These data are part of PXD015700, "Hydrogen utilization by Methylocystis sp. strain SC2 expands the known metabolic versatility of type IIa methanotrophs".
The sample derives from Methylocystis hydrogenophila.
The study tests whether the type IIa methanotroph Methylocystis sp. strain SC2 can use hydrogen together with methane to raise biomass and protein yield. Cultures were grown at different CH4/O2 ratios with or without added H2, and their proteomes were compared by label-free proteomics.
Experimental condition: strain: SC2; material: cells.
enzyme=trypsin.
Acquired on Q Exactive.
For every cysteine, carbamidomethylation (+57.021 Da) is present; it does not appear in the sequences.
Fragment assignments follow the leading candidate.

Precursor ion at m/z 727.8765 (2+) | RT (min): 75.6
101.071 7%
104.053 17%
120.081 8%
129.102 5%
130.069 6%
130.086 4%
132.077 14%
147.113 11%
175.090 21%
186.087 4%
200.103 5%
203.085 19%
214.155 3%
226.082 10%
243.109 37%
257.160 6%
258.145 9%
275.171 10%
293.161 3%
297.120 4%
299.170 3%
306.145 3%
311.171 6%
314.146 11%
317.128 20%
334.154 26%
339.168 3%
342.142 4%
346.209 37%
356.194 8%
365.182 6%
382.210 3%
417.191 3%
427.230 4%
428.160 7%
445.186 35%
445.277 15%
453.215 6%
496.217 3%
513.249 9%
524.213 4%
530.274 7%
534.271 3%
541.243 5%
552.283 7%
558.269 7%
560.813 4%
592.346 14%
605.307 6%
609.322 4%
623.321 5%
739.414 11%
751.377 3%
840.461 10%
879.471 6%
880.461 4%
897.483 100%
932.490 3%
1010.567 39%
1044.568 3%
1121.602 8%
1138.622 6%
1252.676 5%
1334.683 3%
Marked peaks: 147.11 -> y1 +K | 275.17 -> y2 +Q | 346.21 -> y3 +A | 445.28 -> y4 +V | 592.35 -> y5 +F | 739.41 -> y6 +F | 840.46 -> y7 +T | 897.48 -> y8 +G | 1010.57 -> y9 +I | 1138.62 -> y10 +Q | 1252.68 -> y11 +N | 203.09 -> b2 +MA | 317.13 -> b3 +N | 445.19 -> b4 +Q | 558.27 -> b5 +I | 129.10 -> y1-H2O | 130.09 -> y1-NH3 | 257.16 -> y2-H2O | 258.15 -> y2-NH3 | 879.47 -> y8-H2O | 880.46 -> y8-NH3 | 1121.60 -> y10-NH3 | 560.81 -> y10-H2O++ | 428.16 -> b4-NH3 | 541.24 -> b5-NH3 | 175.09 -> a2 | 417.19 -> a4 | 530.27 -> a5 | 186.09 -> internal AN | 200.10 -> internal AQ | 243.11 -> internal NQ | 299.17 -> internal QIG | 306.15 -> internal GTF | 314.15 -> internal ANQ | 356.19 -> internal NQI | 427.23 -> internal ANQI | 453.22 -> internal GTFF | 101.07 -> Q immonium | 104.05 -> M immonium | 120.08 -> F immonium
Peptide call: MANQIGTFFVAQK
Chance of being right: 99%
Modifications: none
Formula: C66H103N17O18S
Theoretical neutral mass: 1453.7388 Da
Precursor error: -0.2 ppm
Bond coverage: 11 of 12
Neutral mass: 1453.738 Da
Stretches of unproven order: M1-A2